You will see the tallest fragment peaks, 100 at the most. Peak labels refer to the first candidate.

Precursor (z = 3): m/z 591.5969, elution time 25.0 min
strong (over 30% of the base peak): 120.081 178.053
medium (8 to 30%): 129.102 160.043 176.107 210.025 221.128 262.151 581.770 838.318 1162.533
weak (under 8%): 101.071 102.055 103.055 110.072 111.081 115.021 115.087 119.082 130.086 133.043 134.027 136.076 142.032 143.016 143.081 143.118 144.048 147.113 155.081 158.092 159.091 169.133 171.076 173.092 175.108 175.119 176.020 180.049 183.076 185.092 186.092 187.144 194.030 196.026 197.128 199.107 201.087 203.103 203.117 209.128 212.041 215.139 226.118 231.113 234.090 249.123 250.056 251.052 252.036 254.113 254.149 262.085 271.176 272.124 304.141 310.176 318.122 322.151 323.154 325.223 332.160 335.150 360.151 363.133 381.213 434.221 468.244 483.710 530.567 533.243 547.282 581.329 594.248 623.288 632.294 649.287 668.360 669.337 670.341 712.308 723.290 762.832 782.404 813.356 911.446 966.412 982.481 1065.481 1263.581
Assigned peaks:
102.055 → Imm-E
120.081 → Imm-F
133.043 → Imm-C(cam)
158.092 → y_1-NH3
175.119 → y_1
221.128 → a_2
231.113 → b_2-H2O
249.123 → b_2
318.122 → y_2-NH3
325.223 → int. PVK
332.160 → b_3-H2O
335.150 → y_2
363.133 → int. TTC(+57.02)
434.221 → y_3
483.710 → y_7++
533.243 → y_8++
581.770 → y_9++
594.248 → y_4
623.288 → y_10-H2O++
632.294 → y_10++
712.308 → y_11++
723.290 → y_5
762.832 → y_12++
813.356 → y_13++
838.318 → y_6
966.412 → y_7
1065.481 → y_8
1162.533 → y_9
1263.581 → y_10
Candidate: FTTC(+57.02)TPVKDEC(+57.02)VC(+57.02)R (secure, 99%)
Modified residues: carbamidomethylation on C4, carbamidomethylation on C11 and carbamidomethylation on C13; Formula: C72H117N21O25S3; Explained intensity: 34%; Cleavages seen: 13 of 13; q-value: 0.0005; Stretches of unproven order: none

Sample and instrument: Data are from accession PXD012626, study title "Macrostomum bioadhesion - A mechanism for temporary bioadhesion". Organism of origin: Macrostomum lignano. Recorded for this sample: strain: DV1; material: adhesive footprints. Proteins were digested with trypsin. Peptides were fragmented with HCD and the spectra were recorded on Q Exactive.